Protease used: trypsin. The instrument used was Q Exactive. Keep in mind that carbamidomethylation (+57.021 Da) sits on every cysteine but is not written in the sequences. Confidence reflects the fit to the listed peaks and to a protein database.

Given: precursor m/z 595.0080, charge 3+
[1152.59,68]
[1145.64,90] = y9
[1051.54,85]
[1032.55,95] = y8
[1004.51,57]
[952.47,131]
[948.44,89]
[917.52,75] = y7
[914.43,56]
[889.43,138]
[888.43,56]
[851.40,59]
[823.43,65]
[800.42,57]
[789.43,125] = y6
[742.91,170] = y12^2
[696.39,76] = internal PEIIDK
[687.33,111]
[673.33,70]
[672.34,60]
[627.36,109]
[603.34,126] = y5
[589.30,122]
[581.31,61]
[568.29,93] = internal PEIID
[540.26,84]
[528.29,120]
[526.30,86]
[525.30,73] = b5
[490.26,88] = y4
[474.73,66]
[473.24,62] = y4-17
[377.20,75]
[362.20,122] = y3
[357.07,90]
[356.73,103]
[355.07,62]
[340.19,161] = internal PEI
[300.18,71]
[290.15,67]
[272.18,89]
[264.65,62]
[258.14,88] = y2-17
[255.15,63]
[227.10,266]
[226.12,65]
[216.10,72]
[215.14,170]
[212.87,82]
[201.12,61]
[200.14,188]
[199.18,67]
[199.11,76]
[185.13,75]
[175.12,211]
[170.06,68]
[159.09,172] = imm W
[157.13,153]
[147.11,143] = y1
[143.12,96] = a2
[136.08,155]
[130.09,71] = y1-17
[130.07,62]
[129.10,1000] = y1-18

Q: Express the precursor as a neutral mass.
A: Multiplying (m/z − 1.00728) by 3 gives a neutral mass of 1782.002 Da.

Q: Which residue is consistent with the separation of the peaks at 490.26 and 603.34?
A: Observed 113.08, residue mass 113.08, matched to leucine or isoleucine (L/I).

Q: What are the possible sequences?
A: {"VAKPEIIDKWIQSQK": 0.99}